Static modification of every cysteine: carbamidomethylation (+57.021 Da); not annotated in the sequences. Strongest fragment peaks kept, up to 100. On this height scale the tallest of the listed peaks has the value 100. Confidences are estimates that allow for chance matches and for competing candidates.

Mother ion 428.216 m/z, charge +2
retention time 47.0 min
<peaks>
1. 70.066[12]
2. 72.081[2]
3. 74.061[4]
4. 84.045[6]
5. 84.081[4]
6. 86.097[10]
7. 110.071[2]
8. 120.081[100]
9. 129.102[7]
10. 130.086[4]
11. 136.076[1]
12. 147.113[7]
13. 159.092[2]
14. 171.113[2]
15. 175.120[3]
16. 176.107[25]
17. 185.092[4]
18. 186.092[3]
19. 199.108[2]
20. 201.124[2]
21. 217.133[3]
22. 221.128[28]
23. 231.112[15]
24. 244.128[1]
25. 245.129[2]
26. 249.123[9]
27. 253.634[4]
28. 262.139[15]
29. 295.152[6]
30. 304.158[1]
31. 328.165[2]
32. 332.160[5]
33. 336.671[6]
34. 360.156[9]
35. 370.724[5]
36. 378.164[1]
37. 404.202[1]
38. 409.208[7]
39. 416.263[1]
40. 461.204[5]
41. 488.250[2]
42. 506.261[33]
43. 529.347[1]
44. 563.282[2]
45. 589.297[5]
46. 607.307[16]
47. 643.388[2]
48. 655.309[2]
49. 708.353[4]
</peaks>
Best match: FTTPFDK - 99%
PTMs: none | Explained intensity: 79% | Bonds covered: 6 of 6 | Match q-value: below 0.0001 | Measured neutral mass: 854.417 Da
Fragment assignments:
70.066  imm P
74.061  imm T
84.081  imm K-NH3
120.081  imm F
129.102  y1-H2O
130.086  y1-NH3
147.113  y1
171.113  internal TP-CO
199.108  internal TP
217.133  internal PF-CO
221.128  a2
231.112  b2-H2O
244.128  y2-H2O
245.129  internal PF
249.123  b2
253.634  y4^2+
262.139  y2
295.152  y5-H2O^2+
304.158  y5^2+
332.160  b3-H2O
360.156  internal PFD
409.208  y3
461.204  internal TPFD
488.250  y4-H2O
506.261  y4
589.297  y5-H2O
607.307  y5
708.353  y6

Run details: Organism: Nasonia vitripennis. Proteins were subjected to digestion with trypsin. Source instrument: Q Exactive HF.